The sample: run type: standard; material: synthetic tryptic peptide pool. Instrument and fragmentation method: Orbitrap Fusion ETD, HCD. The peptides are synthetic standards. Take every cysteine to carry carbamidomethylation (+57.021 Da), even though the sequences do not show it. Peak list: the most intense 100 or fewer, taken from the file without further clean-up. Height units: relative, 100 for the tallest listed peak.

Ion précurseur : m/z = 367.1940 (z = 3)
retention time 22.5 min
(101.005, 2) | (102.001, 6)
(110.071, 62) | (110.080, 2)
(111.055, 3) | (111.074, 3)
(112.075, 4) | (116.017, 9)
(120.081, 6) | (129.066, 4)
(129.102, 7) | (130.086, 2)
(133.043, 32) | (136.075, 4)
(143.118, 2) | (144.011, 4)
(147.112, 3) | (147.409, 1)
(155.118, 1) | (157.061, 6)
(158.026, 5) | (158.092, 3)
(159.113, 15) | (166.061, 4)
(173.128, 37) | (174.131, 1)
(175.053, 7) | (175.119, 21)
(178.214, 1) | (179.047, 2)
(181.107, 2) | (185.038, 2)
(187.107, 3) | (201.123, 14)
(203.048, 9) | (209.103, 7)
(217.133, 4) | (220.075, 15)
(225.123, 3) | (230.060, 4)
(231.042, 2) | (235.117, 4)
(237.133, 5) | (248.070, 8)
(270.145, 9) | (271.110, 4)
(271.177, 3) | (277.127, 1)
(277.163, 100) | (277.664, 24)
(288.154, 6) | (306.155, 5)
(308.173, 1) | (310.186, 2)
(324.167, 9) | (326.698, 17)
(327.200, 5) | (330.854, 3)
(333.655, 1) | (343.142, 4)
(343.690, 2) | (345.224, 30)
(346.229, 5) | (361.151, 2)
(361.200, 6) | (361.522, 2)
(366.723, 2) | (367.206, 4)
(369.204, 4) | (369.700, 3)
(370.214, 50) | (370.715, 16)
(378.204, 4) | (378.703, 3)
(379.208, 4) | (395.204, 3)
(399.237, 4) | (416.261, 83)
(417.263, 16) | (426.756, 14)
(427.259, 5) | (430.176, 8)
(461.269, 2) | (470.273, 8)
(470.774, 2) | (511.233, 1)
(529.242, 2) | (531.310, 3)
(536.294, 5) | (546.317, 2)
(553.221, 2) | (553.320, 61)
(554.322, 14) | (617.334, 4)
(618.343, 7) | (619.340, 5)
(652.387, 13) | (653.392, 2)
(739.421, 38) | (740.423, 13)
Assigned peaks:
- 110.071: H immonium
- 111.074: H immonium isotope
- 129.066: int(AG)
- 133.043: a1
- 158.092: y1-NH3
- 159.113: int(SV-CO)
- 173.128: int(SL-CO)
- 174.131: int(SL-CO) isotope
- 175.119: y1
- 181.107: int(HA-CO)
- 187.107: int(SV)
- 201.123: int(SL)
- 209.103: int(HA)
- 220.075: a2
- 230.060: b2-H2O
- 237.133: int(VH)
- 248.070: b2
- 270.145: int(SLS-H2O)
- 271.177: y2-NH3
- 277.163: y5++
- 277.664: y5++ isotope
- 288.154: int(SLS)
- 306.155: int(SVH-H2O)
- 308.173: int(VHA)
- 324.167: int(SVH)
- 326.698: y6++
- 327.200: y6++ isotope
- 333.655: b6-H2O++
- 343.142: b3-H2O
- 345.224: y3
- 346.229: y3 isotope
- 361.151: b3
- 370.214: y7++
- 370.715: y7++ isotope
- 379.208: int(HAGI)
- 395.204: int(SVHA)
- 399.237: y4-NH3
- 416.261: y4
- 417.263: y4 isotope
- 426.756: y8++
- 427.259: y8++ isotope
- 430.176: b4-H2O
- 461.269: y9-H2O++
- 470.273: y9++
- 470.774: y9++ isotope
- 529.242: b5-H2O
- 536.294: y5-NH3
- 553.320: y5
- 554.322: y5 isotope
- 652.387: y6
- 653.392: y6 isotope
- 739.421: y7
- 740.423: y7 isotope
Rank 1: CSLSVHAGIR - near certain, 99%
Precursor error: -0.2 ppm; Intensity explained: 83%; Backbone bonds with an ion: 8 of 9; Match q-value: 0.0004; Termini: one end was not made by the enzyme; Order not fixed by the main ion series: G8-I9